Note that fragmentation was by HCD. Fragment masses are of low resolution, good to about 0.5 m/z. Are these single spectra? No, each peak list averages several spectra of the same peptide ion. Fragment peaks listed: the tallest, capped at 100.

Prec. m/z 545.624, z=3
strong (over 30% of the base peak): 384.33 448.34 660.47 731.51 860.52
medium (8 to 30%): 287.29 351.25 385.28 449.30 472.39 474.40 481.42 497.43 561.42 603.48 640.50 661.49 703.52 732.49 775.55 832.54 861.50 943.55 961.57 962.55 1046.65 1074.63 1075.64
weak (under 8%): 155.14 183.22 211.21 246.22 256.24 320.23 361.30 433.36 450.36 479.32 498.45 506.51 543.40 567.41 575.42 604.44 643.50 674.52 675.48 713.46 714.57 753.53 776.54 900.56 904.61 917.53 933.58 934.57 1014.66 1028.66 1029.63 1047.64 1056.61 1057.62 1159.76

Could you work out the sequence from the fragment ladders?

The precursor is at m/z 545.624, its charge is 3+, and its neutral mass is 1633.850 Da.

With water plus a proton (19.018) as the starting point, the y ladder from the C-terminus reads:
y? 351.25: +332.23 = unidentified residues
y? 448.34: +97.09 = P
y? 561.42: +113.08 = L/I
y? 674.52: +113.10 = L/I
y? 775.55: +101.03 = T
y? 904.61: +129.06 = E
From the final y ion to the full peptide (MH+): 730.25 = unidentified residues

b series (read from the N-terminus; start 1.007, a proton):
b? 361.30: +360.29 = unidentified residues
b? 474.40: +113.10 = L/I
b? 603.48: +129.08 = E
b? 660.47: +56.99 = G
b? 731.51: +71.04 = A
b? 860.52: +129.01 = E
b? 961.57: +101.05 = T
b? 1074.63: +113.06 = L/I

Together the steps give {360.29}LEGAETLLP{332.23}, with each open stretch written as its mass. Mass does not tell L from I, so L stands for either.

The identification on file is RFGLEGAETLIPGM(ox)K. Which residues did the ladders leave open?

Gap 360.29 -> RFG (360.191)
Gap 332.23 -> GM(ox)K (332.152)
Peptide mass: 1633.850 Da (calculated).

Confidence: 99%
Assigned peaks: 351.25 y3 +GM(ox)K; 448.34 y4 +P; 561.42 y5 +I; 674.52 y6 +L; 775.55 y7 +T; 904.61 y8 +E; 361.30 b3 +RFG; 474.40 b4 +L; 603.48 b5 +E; 660.47 b6 +G; 731.51 b7 +A; 860.52 b8 +E; 961.57 b9 +T; 481.42 b9²⁺; 1074.63 b10 +L; 543.40 y5-H2O; 479.32 y9-H2O²⁺; 1014.66 y10-H2O; 287.29 b2-NH3; 713.46 b7-H2O; 943.55 b9-H2O; 472.39 b9-H2O²⁺; 1056.61 b10-H2O; 575.42 a5; 703.52 a7; 832.54 a8; 449.30 y4 13C; 604.44 b5 13C; 661.49 b6 13C; 675.48 y6 13C; 732.49 b7 13C; 861.50 b8 13C; 962.55 b9 13C; 1075.64 b10 13C